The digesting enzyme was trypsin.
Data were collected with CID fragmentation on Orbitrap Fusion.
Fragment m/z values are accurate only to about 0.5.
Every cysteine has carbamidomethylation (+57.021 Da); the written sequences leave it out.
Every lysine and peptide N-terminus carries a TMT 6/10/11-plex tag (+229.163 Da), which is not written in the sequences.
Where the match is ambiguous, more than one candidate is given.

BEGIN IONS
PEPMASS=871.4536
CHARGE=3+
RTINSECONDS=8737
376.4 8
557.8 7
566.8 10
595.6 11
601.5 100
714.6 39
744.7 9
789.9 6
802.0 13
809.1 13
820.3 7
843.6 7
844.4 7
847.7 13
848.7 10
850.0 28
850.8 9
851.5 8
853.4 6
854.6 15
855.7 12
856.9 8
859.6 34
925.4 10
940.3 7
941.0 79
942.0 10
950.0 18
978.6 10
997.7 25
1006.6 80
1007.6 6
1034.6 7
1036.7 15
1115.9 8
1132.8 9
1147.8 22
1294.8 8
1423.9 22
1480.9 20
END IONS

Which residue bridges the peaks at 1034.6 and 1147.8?
The match is leucine or isoleucine (L/I): gap 113.2, residue mass 113.1.

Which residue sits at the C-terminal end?
That is lysine (K).

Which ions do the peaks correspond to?
376.4 = y1, 595.6 = y9++, 601.5 = y3, 714.6 = y4, 809.1 = b13-H2O++, 859.6 = b14-H2O++ or y5-H2O, 941.0 = b15-H2O++, 950.0 = b15++, 978.6 = y6, 997.7 = b16-H2O++, 1006.6 = b16++, 1034.6 = b7, 1115.9 = y8-NH3, 1132.8 = y8, 1147.8 = b8, 1294.8 = b9, 1423.9 = b10, 1480.9 = b11

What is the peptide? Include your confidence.
- VM(ox)AGDEWLFEGPGTYIPQK | 0.99